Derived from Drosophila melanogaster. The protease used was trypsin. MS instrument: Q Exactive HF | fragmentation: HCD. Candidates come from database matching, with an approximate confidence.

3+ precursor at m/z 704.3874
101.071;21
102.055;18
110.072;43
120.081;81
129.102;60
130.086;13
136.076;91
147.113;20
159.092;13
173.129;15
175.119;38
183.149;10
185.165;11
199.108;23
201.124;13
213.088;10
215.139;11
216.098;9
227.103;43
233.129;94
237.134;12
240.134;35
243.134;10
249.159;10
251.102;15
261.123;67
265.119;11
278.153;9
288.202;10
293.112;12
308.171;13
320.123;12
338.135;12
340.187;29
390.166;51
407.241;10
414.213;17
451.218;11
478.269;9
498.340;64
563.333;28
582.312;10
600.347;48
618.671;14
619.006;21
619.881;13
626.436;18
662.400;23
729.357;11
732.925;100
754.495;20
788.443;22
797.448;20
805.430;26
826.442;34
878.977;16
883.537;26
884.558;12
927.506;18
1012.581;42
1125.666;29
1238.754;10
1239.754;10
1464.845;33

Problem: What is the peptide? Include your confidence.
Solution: GSLPYEPELLEEQKPLLR
Chance of being right: 99%

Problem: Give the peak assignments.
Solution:
175.12: y1
288.20: y2
498.34: y4
626.44: y5
754.50: y6
883.54: y7
1012.58: y8
1125.67: y9
563.33: y9²⁺
1238.75: y10
619.88: y10²⁺
1464.85: y12
732.93: y12²⁺
797.45: y13²⁺
878.98: y14²⁺
927.51: y15²⁺
618.67: y15³⁺
788.44: y13-H2O²⁺
240.13: b3-H2O
340.19: internal PEL
390.17: internal PYE
582.31: internal PELLE
101.07: Q immonium
102.06: E immonium
136.08: Y immonium
619.01: y15³⁺+i
1239.75: y10+i
Another precursor seems to contribute: VHAVVGVLSDDTDPMVTVMK, charge 3, m/z 705.03; its peaks: y1 147.11, b2 237.13, y2 278.15, b3 308.17, b4 407.24, y4 478.27, b7 662.40, y7 805.43